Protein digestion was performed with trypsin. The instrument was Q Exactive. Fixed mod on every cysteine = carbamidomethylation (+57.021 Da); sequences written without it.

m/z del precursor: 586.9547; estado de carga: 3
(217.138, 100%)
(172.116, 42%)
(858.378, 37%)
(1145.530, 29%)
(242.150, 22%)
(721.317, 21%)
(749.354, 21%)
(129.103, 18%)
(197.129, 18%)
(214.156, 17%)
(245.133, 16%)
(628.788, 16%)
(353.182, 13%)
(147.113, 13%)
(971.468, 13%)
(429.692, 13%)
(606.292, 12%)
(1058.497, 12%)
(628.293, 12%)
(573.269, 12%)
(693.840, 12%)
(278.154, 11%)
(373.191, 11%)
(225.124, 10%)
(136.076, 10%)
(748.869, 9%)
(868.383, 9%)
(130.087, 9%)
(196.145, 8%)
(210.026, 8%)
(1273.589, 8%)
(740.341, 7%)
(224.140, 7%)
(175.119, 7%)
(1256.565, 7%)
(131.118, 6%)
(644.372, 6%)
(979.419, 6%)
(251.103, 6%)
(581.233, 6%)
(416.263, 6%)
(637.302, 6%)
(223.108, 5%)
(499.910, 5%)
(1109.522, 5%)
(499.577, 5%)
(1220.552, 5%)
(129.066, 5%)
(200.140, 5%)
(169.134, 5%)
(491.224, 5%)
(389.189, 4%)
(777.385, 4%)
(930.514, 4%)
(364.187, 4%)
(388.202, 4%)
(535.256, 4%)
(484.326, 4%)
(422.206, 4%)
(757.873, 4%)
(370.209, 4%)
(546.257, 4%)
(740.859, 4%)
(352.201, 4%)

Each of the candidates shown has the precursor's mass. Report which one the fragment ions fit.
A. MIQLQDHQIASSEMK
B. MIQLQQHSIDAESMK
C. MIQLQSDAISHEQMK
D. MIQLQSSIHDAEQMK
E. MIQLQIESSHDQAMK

Select D (MIQLQSSIHDAEQMK).

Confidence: secure
Ions assigned:
y1	147.113
y2	278.154
y4	535.256
y5	606.292
y6	721.317
y7	858.378
y7++	429.692
y8	971.468
y9	1058.497
y10	1145.530
y10++	573.269
y11	1273.589
y11++	637.302
y12++	693.840
y13++	757.873
b2	245.133
b3	373.191
y1-H2O	129.103
y1-NH3	130.087
y3-H2O	388.202
y3-NH3	389.189
y11-NH3	1256.565
y11-H2O++	628.293
y11-NH3++	628.788
y13-H2O++	748.869
y13-NH3++	749.354
a2	217.138
int IQ-CO	214.156
int IQ	242.150
int QLQ	370.209